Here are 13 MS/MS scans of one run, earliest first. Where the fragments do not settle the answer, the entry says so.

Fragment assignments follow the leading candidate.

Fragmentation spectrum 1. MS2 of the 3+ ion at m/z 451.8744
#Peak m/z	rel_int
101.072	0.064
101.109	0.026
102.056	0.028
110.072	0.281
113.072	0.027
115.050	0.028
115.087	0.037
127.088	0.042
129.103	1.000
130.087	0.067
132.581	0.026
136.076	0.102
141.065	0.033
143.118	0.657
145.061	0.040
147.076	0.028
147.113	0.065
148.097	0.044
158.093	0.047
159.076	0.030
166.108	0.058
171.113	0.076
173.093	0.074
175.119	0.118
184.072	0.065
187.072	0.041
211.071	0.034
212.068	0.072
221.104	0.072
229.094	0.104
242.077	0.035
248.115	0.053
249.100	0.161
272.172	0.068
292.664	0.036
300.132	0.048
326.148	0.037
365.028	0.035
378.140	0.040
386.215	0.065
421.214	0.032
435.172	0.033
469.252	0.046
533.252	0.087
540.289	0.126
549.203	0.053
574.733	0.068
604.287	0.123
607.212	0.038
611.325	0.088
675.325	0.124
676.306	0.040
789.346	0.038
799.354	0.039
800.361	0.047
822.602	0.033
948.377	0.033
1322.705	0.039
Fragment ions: -
Candidate peptides: no peptide assigned

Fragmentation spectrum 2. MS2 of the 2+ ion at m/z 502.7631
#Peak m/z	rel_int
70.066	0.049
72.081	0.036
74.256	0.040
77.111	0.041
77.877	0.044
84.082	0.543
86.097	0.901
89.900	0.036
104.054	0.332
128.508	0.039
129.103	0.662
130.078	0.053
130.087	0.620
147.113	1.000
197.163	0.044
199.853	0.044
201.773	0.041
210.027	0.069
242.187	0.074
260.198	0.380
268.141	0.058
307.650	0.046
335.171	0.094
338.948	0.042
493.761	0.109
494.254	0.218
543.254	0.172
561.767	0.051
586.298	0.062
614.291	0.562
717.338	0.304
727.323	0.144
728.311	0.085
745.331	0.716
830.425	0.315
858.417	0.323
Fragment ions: 147.11 is y1; 260.20 is y2; 543.25 is b4; 614.29 is b5; 307.65 is b5 2+; 745.33 is b6; 858.42 is b7; 129.10 is y1-H2O; 130.09 is y1-NH3; 242.19 is y2-H2O; 268.14 is b2-NH3; 727.32 is b6-H2O; 728.31 is b6-NH3; 586.30 is a5; 717.34 is a6; 830.43 is a7; 493.76 is p-H2O 2+; 494.25 is p-NH3 2+; 84.08 is K-NH3 immonium; 86.10 is L/I immonium; 104.05 is M immonium
Candidate peptides:
1) QREEAMLK [fair]

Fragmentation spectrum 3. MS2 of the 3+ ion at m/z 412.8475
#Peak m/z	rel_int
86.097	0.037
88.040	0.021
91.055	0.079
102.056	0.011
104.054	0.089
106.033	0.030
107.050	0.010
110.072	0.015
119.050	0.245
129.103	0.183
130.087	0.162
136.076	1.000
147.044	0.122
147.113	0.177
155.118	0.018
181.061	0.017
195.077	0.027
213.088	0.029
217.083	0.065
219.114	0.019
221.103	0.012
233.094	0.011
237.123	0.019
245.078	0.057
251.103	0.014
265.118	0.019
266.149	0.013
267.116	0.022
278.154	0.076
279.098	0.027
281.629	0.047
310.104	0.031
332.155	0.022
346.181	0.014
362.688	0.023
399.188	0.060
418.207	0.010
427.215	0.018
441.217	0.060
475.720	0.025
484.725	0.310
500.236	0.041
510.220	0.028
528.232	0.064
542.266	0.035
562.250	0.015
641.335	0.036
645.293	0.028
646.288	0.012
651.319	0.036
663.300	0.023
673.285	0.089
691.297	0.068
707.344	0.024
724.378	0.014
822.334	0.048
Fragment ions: -
Candidate peptides: not identified

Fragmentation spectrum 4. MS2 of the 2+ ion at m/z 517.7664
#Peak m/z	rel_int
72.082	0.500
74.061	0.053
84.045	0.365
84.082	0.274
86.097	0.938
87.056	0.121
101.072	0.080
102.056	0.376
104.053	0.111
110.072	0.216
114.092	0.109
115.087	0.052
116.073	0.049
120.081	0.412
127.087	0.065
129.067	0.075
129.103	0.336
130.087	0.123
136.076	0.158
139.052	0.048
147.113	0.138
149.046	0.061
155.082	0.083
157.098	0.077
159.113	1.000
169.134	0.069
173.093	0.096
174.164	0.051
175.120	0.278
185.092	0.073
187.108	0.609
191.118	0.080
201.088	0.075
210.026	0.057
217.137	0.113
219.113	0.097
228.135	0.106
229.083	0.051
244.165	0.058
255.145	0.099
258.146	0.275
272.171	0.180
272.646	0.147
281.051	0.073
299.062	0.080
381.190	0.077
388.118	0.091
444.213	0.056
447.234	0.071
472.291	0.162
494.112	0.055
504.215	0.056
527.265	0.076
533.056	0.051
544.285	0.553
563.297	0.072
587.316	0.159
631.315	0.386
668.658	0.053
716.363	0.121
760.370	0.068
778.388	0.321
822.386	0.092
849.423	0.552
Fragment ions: -
Candidate peptides: no reliable match
A peptide near this m/z would explain some peaks: SVAFSPGNTR, 2+, precursor 518.26. Ions: 175.12 is y1; 187.11 is b2; 258.15 is b3; 447.23 is y4; 544.29 is y5; 631.32 is y6; 778.39 is y7; 849.42 is y8

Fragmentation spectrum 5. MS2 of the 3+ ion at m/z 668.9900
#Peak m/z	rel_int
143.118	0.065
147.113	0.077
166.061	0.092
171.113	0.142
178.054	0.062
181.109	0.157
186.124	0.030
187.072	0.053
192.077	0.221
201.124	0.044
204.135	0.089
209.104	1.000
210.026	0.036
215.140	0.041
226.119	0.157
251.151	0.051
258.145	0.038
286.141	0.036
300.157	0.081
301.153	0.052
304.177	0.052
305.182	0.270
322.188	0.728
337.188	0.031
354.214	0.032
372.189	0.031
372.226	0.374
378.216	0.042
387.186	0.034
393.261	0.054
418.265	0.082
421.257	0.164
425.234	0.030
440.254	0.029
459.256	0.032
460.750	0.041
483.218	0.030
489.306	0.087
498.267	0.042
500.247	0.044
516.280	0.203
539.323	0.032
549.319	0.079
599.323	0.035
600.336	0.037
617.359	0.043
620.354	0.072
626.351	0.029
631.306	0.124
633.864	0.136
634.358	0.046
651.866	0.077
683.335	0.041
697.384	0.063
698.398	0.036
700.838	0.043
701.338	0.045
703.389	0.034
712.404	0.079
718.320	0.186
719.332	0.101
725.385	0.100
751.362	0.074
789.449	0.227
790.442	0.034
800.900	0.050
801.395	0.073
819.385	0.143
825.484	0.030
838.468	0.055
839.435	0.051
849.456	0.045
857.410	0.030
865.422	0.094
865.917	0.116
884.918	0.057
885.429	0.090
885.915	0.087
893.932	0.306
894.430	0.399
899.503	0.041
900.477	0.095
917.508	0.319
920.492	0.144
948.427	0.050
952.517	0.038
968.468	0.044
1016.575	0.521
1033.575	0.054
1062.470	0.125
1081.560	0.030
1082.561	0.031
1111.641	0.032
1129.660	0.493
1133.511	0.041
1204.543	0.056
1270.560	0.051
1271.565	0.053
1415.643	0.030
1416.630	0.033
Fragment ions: -
Candidate peptides: no confident match

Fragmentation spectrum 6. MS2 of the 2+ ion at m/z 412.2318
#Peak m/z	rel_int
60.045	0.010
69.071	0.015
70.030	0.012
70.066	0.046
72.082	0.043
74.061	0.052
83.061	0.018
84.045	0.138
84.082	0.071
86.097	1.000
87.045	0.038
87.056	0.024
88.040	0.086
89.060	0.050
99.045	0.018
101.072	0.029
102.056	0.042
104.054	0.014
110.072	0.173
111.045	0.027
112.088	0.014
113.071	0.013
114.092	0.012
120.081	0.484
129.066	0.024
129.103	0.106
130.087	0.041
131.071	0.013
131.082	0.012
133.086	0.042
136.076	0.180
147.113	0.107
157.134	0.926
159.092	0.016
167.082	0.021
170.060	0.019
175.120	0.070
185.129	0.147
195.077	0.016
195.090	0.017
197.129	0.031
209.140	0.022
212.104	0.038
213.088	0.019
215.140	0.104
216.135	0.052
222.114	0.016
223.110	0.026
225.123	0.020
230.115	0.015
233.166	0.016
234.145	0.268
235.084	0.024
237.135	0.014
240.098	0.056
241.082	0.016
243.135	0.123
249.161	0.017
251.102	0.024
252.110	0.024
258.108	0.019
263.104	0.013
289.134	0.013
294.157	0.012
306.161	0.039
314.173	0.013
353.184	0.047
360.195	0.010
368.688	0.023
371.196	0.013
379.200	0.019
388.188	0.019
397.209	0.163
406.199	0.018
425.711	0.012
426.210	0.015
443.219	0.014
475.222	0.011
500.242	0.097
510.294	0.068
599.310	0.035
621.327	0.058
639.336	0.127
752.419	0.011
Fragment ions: 147.11 is y1; 234.15 is y2; 397.21 is y3; 510.29 is y4; 639.34 is y5; 752.42 is y6; 185.13 is b2; 314.17 is b3; 129.10 is y1-H2O; 130.09 is y1-NH3; 216.14 is y2-H2O; 379.20 is y3-H2O; 621.33 is y5-H2O; 157.13 is a2; 215.14 is int IE-CO; 223.11 is int YS-CO; 225.12 is int IE-H2O; 243.14 is int IE; 251.10 is int YS; 388.19 is int ELY-H2O; 406.20 is int ELY; 60.05 is S immonium; 84.05 is E-H2O immonium; 84.08 is K-NH3 immonium; 86.10 is L/I immonium; 102.06 is E immonium; 136.08 is Y immonium
Candidate peptides:
1) AIELYSK [good]
Molecular formula: C38H62N8O12
Calculated mass: 822.4487 Da
Matched intensity: 65%
Backbone bonds with an ion: 6 of 6
Species: Gibberella zeae

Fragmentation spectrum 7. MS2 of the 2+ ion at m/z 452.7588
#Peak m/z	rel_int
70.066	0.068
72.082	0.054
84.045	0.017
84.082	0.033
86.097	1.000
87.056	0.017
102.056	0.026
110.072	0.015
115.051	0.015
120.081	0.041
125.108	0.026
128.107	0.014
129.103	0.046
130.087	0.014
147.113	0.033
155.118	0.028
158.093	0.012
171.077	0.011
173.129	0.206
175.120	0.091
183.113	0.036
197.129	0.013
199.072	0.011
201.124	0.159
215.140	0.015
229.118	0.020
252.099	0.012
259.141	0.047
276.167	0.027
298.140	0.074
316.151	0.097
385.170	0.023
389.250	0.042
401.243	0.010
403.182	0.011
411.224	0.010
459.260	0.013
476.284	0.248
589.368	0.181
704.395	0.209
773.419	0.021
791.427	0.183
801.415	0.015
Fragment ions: 175.12 is y1; 276.17 is y2; 389.25 is y3; 476.28 is y4; 589.37 is y5; 229.12 is b2; 316.15 is b3; 158.09 is y1-NH3; 259.14 is y2-NH3; 459.26 is y4-NH3; 298.14 is b3-H2O; 411.22 is b4-H2O; 201.12 is a2; 197.13 is int IT-H2O; 215.14 is int IT; 401.24 is int SLSI; 72.08 is V immonium; 84.05 is E-H2O immonium; 86.10 is L/I immonium; 102.06 is E immonium
Candidate peptides:
1) VESLSITR [good]
Molecular formula: C38H69N11O14
Calculated mass: 903.5025 Da
Matched intensity: 66%
Backbone bonds with an ion: 6 of 7

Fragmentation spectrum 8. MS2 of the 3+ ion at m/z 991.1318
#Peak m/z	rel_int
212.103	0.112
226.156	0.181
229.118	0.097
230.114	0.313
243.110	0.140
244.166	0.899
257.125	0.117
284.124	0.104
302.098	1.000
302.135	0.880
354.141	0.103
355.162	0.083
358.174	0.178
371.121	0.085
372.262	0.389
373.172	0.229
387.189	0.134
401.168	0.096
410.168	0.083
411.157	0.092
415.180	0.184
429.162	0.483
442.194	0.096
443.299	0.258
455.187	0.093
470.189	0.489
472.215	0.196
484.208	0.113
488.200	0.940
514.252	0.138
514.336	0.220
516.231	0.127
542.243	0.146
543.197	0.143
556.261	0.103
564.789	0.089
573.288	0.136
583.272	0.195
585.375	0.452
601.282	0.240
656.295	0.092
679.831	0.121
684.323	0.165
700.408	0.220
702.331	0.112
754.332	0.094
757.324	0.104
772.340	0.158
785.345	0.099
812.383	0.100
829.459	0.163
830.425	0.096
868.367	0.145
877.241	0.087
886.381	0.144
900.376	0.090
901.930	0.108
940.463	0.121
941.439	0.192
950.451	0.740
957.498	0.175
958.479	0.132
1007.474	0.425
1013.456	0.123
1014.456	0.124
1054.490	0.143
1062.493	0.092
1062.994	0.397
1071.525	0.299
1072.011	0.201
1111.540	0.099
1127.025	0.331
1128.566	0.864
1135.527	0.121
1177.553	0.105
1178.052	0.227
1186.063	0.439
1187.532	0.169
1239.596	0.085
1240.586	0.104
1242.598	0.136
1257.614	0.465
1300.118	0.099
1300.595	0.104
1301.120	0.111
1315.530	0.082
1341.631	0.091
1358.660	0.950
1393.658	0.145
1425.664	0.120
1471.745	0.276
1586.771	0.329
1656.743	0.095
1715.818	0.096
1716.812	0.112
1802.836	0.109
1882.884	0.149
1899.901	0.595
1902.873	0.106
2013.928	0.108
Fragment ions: -
Candidate peptides: none found

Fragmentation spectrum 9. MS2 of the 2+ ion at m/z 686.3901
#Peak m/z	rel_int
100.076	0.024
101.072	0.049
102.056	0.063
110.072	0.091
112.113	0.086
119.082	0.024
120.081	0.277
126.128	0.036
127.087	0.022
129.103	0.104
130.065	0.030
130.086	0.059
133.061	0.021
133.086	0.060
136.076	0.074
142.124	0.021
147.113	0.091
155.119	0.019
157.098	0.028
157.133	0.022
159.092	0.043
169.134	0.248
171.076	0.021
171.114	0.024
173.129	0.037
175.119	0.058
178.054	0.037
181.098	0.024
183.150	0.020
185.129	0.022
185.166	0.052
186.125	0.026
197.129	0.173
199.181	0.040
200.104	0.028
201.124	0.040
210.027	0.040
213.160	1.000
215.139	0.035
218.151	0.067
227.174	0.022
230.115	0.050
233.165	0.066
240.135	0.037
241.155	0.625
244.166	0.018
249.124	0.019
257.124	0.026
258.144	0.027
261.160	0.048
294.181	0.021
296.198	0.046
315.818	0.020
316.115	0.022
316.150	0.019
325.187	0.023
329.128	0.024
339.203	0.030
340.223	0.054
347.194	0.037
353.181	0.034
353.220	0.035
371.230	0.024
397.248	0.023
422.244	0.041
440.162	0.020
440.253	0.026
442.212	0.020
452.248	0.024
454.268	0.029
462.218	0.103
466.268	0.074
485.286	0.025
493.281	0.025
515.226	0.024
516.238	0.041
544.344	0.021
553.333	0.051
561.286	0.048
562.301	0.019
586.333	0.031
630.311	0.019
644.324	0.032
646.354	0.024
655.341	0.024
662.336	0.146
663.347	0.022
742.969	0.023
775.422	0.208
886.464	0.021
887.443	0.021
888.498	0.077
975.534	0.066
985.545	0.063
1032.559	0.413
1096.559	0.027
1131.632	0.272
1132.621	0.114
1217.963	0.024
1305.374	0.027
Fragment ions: -
Candidate peptides: not identified

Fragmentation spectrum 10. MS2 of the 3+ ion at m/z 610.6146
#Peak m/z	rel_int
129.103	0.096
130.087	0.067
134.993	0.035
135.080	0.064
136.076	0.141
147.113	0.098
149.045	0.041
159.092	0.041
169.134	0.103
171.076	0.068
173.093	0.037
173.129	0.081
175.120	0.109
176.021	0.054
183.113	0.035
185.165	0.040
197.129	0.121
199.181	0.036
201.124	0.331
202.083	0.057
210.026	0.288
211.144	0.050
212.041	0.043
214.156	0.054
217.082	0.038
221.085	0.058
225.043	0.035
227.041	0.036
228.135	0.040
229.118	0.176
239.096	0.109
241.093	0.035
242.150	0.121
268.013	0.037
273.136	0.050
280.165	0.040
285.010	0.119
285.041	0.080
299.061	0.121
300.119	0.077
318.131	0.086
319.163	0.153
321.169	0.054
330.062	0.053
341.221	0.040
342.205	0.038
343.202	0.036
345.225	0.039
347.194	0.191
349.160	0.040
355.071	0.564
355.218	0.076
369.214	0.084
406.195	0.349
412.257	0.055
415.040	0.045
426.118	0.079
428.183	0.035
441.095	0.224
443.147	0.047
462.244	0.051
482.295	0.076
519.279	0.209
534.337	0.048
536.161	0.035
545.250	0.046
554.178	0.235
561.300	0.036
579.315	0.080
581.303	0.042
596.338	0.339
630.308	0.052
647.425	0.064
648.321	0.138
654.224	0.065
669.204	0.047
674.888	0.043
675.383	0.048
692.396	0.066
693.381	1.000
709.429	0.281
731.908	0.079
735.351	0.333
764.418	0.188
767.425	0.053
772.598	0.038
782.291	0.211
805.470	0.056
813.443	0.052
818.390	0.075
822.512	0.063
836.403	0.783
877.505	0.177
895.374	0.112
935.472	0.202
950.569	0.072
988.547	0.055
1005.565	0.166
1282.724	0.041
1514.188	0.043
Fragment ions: -
Candidate peptides: no peptide assigned

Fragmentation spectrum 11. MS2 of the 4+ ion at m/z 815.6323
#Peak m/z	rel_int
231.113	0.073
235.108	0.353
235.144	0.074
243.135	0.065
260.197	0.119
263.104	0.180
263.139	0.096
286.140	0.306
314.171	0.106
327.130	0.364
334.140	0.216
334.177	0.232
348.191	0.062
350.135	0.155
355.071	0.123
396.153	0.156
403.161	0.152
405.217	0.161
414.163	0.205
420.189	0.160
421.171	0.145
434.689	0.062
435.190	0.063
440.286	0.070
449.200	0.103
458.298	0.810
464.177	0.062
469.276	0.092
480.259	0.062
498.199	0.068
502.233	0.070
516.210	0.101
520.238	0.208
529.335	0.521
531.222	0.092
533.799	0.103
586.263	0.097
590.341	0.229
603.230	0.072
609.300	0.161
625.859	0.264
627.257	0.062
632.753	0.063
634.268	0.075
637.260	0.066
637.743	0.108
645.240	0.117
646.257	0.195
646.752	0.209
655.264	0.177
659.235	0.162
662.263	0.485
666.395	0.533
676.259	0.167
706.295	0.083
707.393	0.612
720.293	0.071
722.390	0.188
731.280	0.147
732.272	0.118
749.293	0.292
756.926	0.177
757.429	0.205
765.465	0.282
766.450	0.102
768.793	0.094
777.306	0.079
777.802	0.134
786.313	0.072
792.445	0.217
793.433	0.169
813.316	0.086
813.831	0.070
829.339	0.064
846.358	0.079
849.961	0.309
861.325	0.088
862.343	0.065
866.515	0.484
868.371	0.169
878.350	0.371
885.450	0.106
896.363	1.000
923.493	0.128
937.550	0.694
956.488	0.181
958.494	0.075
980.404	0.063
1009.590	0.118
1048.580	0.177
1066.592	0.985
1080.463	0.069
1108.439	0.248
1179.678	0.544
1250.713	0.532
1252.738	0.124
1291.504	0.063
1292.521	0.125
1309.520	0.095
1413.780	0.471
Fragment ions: -
Candidate peptides: no confident match

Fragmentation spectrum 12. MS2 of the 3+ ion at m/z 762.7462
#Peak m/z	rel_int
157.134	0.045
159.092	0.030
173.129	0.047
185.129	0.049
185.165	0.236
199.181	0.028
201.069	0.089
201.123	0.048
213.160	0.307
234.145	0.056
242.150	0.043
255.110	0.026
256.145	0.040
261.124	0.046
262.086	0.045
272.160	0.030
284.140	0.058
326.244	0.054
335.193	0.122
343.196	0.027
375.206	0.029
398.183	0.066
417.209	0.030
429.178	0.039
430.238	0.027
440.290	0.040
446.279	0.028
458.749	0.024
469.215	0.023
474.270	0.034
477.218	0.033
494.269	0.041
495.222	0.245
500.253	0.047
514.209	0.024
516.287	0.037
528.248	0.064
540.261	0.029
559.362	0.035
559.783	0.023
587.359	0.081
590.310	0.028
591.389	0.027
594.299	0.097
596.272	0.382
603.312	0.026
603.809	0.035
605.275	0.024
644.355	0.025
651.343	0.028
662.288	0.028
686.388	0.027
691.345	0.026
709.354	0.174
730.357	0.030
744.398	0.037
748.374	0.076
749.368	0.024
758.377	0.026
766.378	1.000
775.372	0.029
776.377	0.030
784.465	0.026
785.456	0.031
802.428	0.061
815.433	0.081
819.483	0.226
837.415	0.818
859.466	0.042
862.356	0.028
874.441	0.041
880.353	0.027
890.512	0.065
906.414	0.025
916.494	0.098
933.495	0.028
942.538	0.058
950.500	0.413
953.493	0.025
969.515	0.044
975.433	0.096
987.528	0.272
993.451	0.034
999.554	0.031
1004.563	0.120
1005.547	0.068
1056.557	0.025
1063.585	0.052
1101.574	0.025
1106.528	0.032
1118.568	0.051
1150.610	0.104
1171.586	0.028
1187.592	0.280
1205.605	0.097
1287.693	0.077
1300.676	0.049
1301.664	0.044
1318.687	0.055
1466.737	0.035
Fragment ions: 446.28 is y4; 559.36 is y5; 819.48 is y7; 890.51 is y8; 1004.56 is y9; 1287.69 is y11; 644.36 is y11 2+; 744.40 is b7; 815.43 is b8; 999.55 is b10; 987.53 is y9-NH3; 494.27 is y9-NH3 2+; 429.18 is b4-H2O; 528.25 is b5-H2O; 159.09 is W immonium
Candidate peptides:
1) EPYGVVVAIAPWNAPYILGTR [fair]

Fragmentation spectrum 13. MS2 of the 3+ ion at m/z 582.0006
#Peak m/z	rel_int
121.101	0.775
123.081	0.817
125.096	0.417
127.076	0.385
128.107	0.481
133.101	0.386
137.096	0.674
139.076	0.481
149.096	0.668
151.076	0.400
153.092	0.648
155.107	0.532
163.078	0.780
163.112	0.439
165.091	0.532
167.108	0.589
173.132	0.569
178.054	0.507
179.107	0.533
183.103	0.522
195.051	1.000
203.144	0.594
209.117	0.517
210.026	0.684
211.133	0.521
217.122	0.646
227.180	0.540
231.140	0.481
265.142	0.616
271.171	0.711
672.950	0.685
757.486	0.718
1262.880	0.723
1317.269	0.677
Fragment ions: -
Candidate peptides: unknown

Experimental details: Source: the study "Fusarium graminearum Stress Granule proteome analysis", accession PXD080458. The sample analysed here came from Fusarium graminearum. Sample conditions: extract: stress granule-enriched fraction. The proteins were cleaved with trypsin. The spectra were recorded on Q Exactive.